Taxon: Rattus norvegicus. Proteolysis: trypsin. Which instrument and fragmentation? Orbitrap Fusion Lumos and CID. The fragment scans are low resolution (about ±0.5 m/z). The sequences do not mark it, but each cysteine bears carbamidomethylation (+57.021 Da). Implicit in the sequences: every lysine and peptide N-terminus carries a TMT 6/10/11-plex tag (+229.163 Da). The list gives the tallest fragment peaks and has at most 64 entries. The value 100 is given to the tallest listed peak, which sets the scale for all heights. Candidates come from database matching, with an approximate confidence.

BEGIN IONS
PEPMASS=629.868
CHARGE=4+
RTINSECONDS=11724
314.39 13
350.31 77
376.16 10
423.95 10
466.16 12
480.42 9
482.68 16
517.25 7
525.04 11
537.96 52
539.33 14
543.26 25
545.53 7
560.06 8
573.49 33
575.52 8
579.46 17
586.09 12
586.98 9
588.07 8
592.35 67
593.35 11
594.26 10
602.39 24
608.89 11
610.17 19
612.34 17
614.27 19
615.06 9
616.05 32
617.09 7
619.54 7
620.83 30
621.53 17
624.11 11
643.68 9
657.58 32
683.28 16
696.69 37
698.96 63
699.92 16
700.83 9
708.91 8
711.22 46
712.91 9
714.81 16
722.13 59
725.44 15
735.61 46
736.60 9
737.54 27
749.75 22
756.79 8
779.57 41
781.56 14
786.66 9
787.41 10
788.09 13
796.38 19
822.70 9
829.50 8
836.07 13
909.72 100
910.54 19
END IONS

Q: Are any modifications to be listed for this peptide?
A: None to report.

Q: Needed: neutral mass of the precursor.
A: Mass (neutral) 2515.443 Da, computed as (m/z − 1.00728) × 4.

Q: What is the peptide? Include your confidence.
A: RVVDFIDEGVNIGLEVKR
Certainty: 99%
Lower-ranked matches: none found

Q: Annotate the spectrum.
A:
b4++	350.31
b5++	423.95
b6++	480.42
b7++	537.96
b8++	602.39
y10++	657.58
y17+++	711.22
y11++	722.13
b11++	737.54
y12++	779.57
b13++	822.70
b5-NH3	829.50
y13++	836.07
y14++	909.72